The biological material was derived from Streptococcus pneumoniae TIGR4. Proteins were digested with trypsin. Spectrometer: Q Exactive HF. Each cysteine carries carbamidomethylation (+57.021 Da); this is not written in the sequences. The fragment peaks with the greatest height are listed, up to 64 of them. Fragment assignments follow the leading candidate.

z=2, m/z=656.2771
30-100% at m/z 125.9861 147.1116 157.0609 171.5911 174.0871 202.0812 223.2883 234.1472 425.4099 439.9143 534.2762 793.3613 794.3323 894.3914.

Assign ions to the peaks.
147.1116 (y1) | 174.0871 (a2) | 202.0812 (b2) | 234.1472 (y2) | 534.2762 (y4) | 793.3613 (y7) | 894.3914 (y8)

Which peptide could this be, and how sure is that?
1. NSSETSGDNWSK - 99%

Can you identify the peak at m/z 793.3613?
The signal at m/z 793.3613 is annotated y7: the last 7 residues (SGDNWSK), charge 1+.

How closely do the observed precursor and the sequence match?
The calculated m/z comes out at 656.2760, for an error of +1.6 ppm.

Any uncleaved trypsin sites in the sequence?
None.

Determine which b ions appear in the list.
b2.